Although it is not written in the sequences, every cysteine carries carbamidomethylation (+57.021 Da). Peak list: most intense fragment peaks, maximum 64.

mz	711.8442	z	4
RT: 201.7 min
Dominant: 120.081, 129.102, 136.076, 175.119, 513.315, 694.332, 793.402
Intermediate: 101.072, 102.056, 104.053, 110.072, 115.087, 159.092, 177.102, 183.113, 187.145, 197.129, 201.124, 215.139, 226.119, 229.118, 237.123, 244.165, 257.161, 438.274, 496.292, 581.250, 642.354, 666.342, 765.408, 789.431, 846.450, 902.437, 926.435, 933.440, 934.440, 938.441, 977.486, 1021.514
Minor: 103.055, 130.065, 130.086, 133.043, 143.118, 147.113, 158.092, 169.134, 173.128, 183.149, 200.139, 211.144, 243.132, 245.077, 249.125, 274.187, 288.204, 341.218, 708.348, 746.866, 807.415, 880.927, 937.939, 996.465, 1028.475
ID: RCTYLVLDEADRM(+15.99)LDMGFEPQIR (confidence 0.95)
Modifications: oxidation on M13; Elemental formula: C121H194N34O39S3; Precursor error: +2.5 ppm; Bond coverage: 12 of 22; Protein: Probable ATP-dependent RNA helicase DDX17 (DDX17, Q92841); Residues: 318-340; Species: Homo sapiens
Interpreted peaks: 101.07: immonium Q; 102.06: immonium E; 104.05: immonium M; 120.08: immonium F; 133.04: immonium C(cam); 136.08: immonium Y; 158.09: y1-NH3; 175.12: y1; 201.12: int. LD-CO; 226.12: int. PQ; 229.12: int. LD; 245.08: int. DE; 257.16: y4²⁺; 288.20: y2; 496.29: y4-NH3; 513.32: y4; 581.25: b4; 642.35: y5; 666.34: a5; 694.33: b5; 746.87: b12²⁺; 765.41: a6; 789.43: y6; 793.40: b6; 846.45: y7; 934.44: b15²⁺; 977.49: y8; 1021.51: b8; 1028.48: b17²⁺

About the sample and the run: The sample was sourced from Homo sapiens. Sample details: material: peripheral blood mononuclear cells; treatment: untreated control; extract: nuclear proteins; method: Q Exactive LC-MS/MS. Peptides were generated by digestion with trypsin. The fragments were produced by HCD.